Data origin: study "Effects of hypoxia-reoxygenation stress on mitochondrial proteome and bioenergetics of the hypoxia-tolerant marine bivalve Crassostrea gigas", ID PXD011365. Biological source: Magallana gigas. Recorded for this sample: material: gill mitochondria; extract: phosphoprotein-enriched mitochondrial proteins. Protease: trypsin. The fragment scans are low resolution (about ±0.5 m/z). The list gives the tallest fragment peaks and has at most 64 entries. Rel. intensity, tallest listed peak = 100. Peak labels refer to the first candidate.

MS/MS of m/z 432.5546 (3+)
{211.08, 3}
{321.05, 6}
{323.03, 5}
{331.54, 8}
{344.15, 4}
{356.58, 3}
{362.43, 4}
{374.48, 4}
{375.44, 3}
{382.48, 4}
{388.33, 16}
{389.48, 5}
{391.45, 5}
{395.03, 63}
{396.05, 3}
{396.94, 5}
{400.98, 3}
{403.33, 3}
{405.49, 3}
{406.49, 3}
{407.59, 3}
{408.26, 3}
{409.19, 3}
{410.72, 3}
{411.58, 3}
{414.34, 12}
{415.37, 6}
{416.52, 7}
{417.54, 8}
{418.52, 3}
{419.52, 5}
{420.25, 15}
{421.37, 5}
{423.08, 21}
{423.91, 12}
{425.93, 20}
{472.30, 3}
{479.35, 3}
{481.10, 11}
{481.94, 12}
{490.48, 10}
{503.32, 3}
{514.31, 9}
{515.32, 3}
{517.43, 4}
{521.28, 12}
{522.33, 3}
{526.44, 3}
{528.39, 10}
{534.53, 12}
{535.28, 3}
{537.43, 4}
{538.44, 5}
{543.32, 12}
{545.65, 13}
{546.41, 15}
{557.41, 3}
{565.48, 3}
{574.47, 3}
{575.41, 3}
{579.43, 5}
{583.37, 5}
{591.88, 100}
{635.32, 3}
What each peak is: 211.08: b2; 388.33: b7²⁺; 395.03: y11³⁺; 521.28: y5; 522.33: y5 13C; 543.32: y10²⁺; 591.88: y11²⁺; 635.32: y6
Matches:
1. IPQNAHNPGYGK	0.99
PTMs: none
Chemical formula: C57H86N18O17
Calculated mass: 1294.6418 Da
Precursor mass error: +0.1 ppm
Backbone bonds with an ion: 4 of 11
Measured neutral mass: 1294.642 Da
Order not fixed by the main ion series: Q3-H6, P8-K12